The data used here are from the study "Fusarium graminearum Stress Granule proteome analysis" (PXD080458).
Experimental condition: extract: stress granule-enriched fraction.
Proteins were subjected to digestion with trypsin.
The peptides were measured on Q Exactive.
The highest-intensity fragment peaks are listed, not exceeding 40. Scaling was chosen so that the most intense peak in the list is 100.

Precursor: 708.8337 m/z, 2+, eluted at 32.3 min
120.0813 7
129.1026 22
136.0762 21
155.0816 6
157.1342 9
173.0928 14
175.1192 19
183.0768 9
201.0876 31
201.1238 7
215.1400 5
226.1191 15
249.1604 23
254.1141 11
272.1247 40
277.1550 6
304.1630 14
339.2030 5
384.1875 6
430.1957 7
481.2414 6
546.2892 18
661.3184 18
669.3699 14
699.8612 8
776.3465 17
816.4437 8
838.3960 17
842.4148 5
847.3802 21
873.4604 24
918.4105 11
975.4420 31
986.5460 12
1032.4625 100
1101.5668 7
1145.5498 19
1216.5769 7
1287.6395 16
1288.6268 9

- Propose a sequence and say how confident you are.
  1. EAALGGAADDLEER [0.99]

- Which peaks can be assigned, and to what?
  y10 1032.46, b3 272.12, y9 975.44, b2 201.09, y7 847.38, y1 175.12, y11 1145.55, y5 661.32, y4 546.29, y6 776.35, a2 173.09, y2 304.16, b3-H2O 254.11, y8 918.41, b2-H2O 183.08, y12 1216.58, b6-H2O 481.24
Probable second peptide in the scan: KGEDLGFSGGPPVR (2+), giving b4 430.20, y7 669.37, y8 816.44, y9 873.46, y10 986.55, y11 1101.57, y13 1287.64